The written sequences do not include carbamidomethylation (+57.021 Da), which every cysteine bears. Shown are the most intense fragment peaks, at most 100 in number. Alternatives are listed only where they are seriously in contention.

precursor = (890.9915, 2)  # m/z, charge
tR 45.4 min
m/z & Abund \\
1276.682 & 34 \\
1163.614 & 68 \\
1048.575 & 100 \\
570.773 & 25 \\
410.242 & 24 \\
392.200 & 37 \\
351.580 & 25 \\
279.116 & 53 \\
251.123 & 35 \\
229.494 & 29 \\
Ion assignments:
- y10, 1048.575
- y11 +D, 1163.614
- y12 +I, 1276.682
- b2 +FM, 279.116
- b3 +L, 392.200
- a2, 251.123
Possible sequences: {"FMLIIDPIAVGATTYR": "probable"}
Chemical formula: C83H133N19O22S; Precursor error: +5.1 ppm; Intensity explained: 76%; Bond coverage: 5 of 15; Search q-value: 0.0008

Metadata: Sample conditions: organism: Plasmodium falciparum; strain: NF54; extract: streptavidin pull-down of biotinylated proteins; method: nanoLC-MS/MS Orbitrap Exploris 480 DDA positive mode. Cleavage enzyme: trypsin. Precursor fragmentation: HCD.